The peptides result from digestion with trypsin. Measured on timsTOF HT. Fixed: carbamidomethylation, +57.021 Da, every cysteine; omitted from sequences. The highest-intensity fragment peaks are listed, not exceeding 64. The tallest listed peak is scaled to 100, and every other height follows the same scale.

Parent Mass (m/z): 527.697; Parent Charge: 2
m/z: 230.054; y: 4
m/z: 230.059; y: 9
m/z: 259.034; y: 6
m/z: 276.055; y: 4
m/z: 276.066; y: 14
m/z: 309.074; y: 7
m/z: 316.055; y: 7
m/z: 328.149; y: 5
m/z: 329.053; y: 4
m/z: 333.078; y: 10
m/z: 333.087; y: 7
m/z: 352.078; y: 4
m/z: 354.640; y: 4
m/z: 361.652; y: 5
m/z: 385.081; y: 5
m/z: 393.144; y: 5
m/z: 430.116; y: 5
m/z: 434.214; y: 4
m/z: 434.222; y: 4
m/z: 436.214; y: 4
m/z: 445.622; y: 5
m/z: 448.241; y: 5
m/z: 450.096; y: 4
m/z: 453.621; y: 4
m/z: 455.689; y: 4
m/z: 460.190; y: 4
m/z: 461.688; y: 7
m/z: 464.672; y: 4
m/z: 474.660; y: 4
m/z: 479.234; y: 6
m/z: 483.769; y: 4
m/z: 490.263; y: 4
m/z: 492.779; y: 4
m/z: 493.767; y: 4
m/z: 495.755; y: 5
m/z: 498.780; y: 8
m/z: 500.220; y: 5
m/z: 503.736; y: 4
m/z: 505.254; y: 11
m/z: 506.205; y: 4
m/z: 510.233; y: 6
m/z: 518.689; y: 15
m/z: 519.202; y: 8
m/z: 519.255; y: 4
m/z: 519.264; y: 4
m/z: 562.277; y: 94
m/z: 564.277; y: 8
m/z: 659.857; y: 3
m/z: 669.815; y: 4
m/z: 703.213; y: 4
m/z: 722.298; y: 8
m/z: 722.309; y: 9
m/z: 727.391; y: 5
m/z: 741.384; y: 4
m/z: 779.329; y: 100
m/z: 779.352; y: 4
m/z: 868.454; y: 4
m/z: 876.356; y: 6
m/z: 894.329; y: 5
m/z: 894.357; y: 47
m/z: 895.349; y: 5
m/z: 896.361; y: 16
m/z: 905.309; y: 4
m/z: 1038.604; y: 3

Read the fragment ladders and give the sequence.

For precursor m/z 527.697 and charge 2+: neutral mass 1053.379 Da.

From the C-terminus, the y series, with water plus one proton (19.018) as its origin:
y? 434.214: +415.196 = an unassigned stretch
y? 505.254: +71.040 = A
y? 562.277: +57.023 = G
y? 722.309: +160.032 = C(+57.02)
y? 779.329: +57.020 = G
y? 894.357: +115.028 = D
From the end of the y ladder to the whole peptide (MH+): 160.03 = C(+57.02)

Start at 1.007 (a proton) and follow the b series from the N-terminus:
b2 276.066: +275.059 = perhaps C(+57.02) + D (order unknown)
b3 333.087: +57.021 = G

Partial sequence: CDGCGA<gap 415.196>.

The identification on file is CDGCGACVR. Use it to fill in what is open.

Gap 415.196 -> C(cam)VR (415.200)
The whole peptide comes to 1053.379 Da, against 1053.379 measured.

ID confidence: 99%
Explained peaks: 276.066 -> b2, 333.087 -> b3, 434.214 -> y3, 505.254 -> y4, 518.689 -> p-H2O^2, 562.277 -> y5, 722.309 -> y6, 779.329 -> y7, 894.357 -> y8